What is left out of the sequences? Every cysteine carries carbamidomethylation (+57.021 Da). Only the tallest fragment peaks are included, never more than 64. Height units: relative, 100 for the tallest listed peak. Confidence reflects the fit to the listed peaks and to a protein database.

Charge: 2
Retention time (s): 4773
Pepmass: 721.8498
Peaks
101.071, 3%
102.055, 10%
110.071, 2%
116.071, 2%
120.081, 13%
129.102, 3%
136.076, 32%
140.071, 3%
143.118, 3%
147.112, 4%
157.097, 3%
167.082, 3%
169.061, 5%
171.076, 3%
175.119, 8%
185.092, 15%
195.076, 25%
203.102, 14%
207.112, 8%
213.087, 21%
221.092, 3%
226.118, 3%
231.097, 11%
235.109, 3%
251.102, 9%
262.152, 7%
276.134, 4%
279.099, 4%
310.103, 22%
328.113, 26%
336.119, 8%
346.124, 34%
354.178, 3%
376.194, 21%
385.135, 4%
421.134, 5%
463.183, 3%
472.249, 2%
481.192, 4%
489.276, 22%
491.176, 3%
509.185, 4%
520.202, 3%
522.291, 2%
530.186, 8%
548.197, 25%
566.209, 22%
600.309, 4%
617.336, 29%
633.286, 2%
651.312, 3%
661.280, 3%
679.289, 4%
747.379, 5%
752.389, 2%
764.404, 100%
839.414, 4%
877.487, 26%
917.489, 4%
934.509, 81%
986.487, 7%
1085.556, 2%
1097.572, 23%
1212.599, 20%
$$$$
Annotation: y1 = 175.12, y2 = 262.15, y3 = 376.19, y4 = 489.28, y5 = 617.34, y6 = 764.40, y7 = 877.49, y8 = 934.51, y9 = 1097.57, y10 = 1212.60, b2 = 231.10, b3 = 346.12, b4 = 509.19, b5 = 566.21, b6 = 679.29, y4-NH3 = 472.25, y5-NH3 = 600.31, y6-NH3 = 747.38, y8-NH3 = 917.49, b2-H2O = 213.09, b3-H2O = 328.11, b4-H2O = 491.18, b5-H2O = 548.20, b6-H2O = 661.28, a1 = 102.06, a2 = 203.10, a4 = 481.19, internal YG = 221.09, internal DY-CO = 251.10, internal FQ = 276.13, internal DY = 279.10, internal DYG = 336.12, immonium Q = 101.07, immonium F = 120.08, immonium Y = 136.08
ID: (+42.01)-STDYGIFQINSR
ID confidence: 85%
Modifications: acetylation on the N-terminus; Molecular formula: C63H95N17O22; Calculated mass: 1441.6838 Da; Explained intensity: 80%; Taxon: Homo sapiens; Residues whose order the peaks leave open: S1-T2

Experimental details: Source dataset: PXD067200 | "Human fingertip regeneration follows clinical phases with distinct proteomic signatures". Sample from Homo sapiens. Enzyme: trypsin. Acquired on Q Exactive HF.